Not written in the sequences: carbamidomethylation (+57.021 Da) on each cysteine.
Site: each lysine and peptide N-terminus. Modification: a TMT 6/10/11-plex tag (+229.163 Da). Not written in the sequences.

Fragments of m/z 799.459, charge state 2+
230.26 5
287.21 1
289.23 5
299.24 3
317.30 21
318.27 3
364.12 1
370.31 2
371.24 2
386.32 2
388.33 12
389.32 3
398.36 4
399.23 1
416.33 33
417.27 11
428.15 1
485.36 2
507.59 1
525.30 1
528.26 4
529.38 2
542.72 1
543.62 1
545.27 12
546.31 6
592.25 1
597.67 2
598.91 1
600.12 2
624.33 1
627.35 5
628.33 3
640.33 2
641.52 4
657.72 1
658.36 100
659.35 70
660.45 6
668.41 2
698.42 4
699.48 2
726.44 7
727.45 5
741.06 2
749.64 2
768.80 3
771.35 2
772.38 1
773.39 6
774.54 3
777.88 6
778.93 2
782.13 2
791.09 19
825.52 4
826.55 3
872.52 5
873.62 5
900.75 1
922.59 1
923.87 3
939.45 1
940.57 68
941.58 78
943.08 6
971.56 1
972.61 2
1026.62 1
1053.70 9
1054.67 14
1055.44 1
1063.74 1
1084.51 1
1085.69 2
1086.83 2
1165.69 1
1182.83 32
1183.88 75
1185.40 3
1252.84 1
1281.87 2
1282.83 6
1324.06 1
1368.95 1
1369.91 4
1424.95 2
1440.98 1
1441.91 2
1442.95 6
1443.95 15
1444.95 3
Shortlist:
1. SVPNVVDIPTATR (99%)
Backbone bonds with an ion: 7 of 12; Protein match: CCT-theta (PAPYR_2880, A0ABQ8UNA1); Residues: 138-150; Protein's organism: Paratrimastix pyriformis; Termini: one end was not made by the enzyme
Peak identities:
- 289.23: a1
- 317.30: b1
- 388.33: a2
- 398.36: b2-H2O
- 399.23: b2-H2O 13C
- 416.33: b2
- 417.27: b2 13C
- 528.26: y5-NH3
- 529.38: y5-NH3 13C
- 545.27: y5
- 627.35: b4
- 628.33: b4 13C
- 640.33: y6-H2O
- 658.36: y6
- 698.42: a5
- 726.44: b5
- 773.39: y7
- 774.54: y7 13C
- 825.52: b6
- 872.52: y8
- 940.57: b7
- 1053.70: b8
- 1182.83: y11

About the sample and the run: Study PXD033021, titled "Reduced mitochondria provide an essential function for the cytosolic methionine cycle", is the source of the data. The sample originates from Paratrimastix pyriformis. Experimental condition: material: cells; tmt channels: differential centrifugation subcellular fractions (LOPIT). Proteolytic enzyme: trypsin. Precursors were fragmented using CID; instrument: Orbitrap Fusion. The fragment scans are low resolution (about ±0.5 m/z).